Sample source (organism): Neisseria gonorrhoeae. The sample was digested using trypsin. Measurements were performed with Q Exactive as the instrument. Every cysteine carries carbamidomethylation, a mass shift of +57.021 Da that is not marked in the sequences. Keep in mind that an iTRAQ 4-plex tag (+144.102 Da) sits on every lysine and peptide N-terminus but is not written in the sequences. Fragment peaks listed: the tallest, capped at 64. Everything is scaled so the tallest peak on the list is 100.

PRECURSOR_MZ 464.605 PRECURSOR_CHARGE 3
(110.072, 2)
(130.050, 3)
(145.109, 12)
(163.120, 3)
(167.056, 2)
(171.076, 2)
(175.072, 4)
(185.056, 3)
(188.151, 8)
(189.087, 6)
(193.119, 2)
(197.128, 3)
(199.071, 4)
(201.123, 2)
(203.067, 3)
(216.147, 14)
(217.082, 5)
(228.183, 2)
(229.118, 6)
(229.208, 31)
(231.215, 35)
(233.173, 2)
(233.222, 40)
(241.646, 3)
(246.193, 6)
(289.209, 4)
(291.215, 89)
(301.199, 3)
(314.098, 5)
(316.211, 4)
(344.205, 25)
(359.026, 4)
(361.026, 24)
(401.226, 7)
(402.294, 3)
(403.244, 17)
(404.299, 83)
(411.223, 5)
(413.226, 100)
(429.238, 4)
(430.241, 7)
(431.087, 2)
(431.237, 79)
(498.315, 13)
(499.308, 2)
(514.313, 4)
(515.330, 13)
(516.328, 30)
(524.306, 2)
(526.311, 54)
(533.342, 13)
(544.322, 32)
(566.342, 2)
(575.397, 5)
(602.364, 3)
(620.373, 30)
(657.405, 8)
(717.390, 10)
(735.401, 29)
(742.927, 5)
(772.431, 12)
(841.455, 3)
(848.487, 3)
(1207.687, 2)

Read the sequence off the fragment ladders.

Precursor m/z 464.605, charge 3+, neutral mass 1390.793 Da.

For the y series, read from the C-terminus and start from water plus a proton (19.018):
y1 291.215: +272.197 = K(+144.10)
y2 404.299: +113.084 = L/I
y3 533.342: +129.043 = E
y4 620.373: +87.031 = S
y5 735.401: +115.028 = D
y6 848.487: +113.086 = L/I
Subtracting the last y ion from MH+: 543.31 = a gap (residues unknown)

The b series goes from the N-terminus, and its starting value is a proton (1.007):
b1 216.147: +215.140 = A with the terminal +144.10
b2 344.205: +128.058 = Q
b3 431.237: +87.032 = S
b4 544.322: +113.085 = L/I
b5 657.405: +113.083 = L/I
b6 772.431: +115.026 = D

Peptide matched to the spectrum: AQSIIDSELK, computed mass 1390.791 Da. Telling L from I takes more than these masses.

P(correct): 0.99
Fragment annotation: whole tag 145.109, int(DS-CO) 175.072, int(DS-H2O) 185.056, a1+ 188.151, int(SE-CO) 189.087, int(SE-H2O) 199.071, int(SI) 201.123, int(DS) 203.067, b1+ 216.147, int(SE) 217.082, int(ID) 229.118, y1+ 291.215, a2+ 316.211, b2+ 344.205, a3+ 403.244, y2+ 404.299, b3-H2O+ 413.226, b3+ 431.237, y3-H2O+ 515.330, a4+ 516.328, b4-H2O+ 526.311, y3+ 533.342, b4+ 544.322, y4-H2O+ 602.364, y4+ 620.373, b5+ 657.405, y5-H2O+ 717.390, y5+ 735.401, b6+ 772.431, b7-H2O+ 841.455, y6+ 848.487